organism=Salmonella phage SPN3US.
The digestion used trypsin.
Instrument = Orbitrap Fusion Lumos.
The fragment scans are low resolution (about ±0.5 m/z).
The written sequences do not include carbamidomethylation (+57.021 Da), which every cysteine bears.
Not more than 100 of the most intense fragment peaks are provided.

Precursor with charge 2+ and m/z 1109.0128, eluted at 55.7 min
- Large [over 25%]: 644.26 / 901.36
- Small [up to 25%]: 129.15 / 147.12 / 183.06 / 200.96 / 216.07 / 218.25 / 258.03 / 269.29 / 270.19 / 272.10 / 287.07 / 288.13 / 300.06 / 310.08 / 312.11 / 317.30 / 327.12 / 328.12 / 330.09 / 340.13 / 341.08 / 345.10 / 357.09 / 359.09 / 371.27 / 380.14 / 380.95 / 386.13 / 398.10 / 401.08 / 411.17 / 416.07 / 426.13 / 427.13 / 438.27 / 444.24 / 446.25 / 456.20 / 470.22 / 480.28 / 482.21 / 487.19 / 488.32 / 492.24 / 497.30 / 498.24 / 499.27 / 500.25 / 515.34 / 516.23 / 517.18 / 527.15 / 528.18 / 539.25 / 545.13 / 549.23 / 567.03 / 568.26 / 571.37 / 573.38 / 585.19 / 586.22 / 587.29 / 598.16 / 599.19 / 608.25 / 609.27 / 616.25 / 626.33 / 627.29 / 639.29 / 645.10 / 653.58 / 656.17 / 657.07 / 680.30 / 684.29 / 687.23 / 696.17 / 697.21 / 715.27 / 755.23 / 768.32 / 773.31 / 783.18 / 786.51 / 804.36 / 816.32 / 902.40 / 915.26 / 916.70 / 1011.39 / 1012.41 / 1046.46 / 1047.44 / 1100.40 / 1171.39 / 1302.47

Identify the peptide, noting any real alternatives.
* EASQEVAAEMAAQPCPTEVAK	confident, 99%

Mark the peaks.
| m/z | ion |
|---|---|
| 147.12 | y1 |
| 183.06 | b2-H2O |
| 200.96 | b2 |
| 300.06 | y3-NH3 |
| 317.30 | y3 |
| 398.10 | b4-H2O |
| 416.07 | b4 |
| 446.25 | y4 |
| 517.18 | a5 |
| 527.15 | b5-H2O |
| 545.13 | b5 |
| 616.25 | a6 |
| 626.33 | y6-H2O or b6-H2O |
| 644.26 | y6 |
| 645.10 | y6 M+1 |
| 687.23 | a7 |
| 697.21 | b7-H2O |
| 715.27 | b7 |
| 768.32 | b8-H2O |
| 804.36 | y7 |
| 901.36 | y8 |
| 902.40 | y8 M+1 |
| 915.26 | b9 |
| 1011.39 | y9-H2O |
| 1012.41 | y9-NH3 |
| 1046.46 | b10 |
| 1047.44 | b10 M+1 |
| 1171.39 | y11 or b12-NH3 |
| 1302.47 | y12 |

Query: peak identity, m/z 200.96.
For m/z 200.96, the assignment is b2: the first 2 residues (EA), charge 1+.

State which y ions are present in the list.
y1, y3, y4, y6, y7, y8 and y12.